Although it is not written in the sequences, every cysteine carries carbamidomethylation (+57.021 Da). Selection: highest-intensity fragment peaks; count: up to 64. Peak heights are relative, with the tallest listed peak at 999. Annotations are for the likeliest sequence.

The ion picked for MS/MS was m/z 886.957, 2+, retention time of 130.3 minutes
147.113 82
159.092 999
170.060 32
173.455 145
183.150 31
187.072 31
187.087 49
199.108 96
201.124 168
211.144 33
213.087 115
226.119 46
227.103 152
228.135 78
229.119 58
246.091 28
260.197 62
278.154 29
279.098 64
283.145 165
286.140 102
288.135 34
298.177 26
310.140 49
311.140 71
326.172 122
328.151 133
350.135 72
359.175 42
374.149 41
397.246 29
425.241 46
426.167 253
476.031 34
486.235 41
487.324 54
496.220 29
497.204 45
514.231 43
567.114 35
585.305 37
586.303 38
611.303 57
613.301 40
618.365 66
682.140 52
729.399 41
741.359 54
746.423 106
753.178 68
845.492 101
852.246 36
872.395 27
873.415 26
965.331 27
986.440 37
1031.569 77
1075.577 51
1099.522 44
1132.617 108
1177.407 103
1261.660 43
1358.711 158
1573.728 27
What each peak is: y1 = 147.113, y2 = 260.197, y4 = 487.324, y5 = 618.365, y6 = 746.423, y7 = 845.492, y8 = 1031.569, y9 = 1132.617, y10 = 1261.660, y11 = 1358.711, b2 = 229.119, y6-NH3 = 729.399, a2 = 201.124, internal PE-CO = 199.108, internal PE = 227.103, internal VQ = 228.135, internal MN = 246.091, internal TW = 288.135, internal PET-H2O = 310.140, internal PET = 328.151, internal VQM = 359.175, internal QMN = 374.149, internal WPET = 514.231, internal PETWV = 613.301, internal PETWVQ = 741.359, immonium W = 159.092
Peptide call: DLWPETWVQMNIIK [99%]
Backbone bonds with an ion: 11 of 13
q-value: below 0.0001
From protein: Glycosyltransferase, group 1 family protein (HMPREF0397_1952, D5RFG7)
Observed mass: 1771.899 Da

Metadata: Organism of origin: Fusobacterium nucleatum subsp. nucleatum ATCC 23726. Sample details: strain: ATCC 23726; material: cells; genome: NZ_CP028109.1. The sample was digested using trypsin. Setup: Orbitrap Fusion, HCD.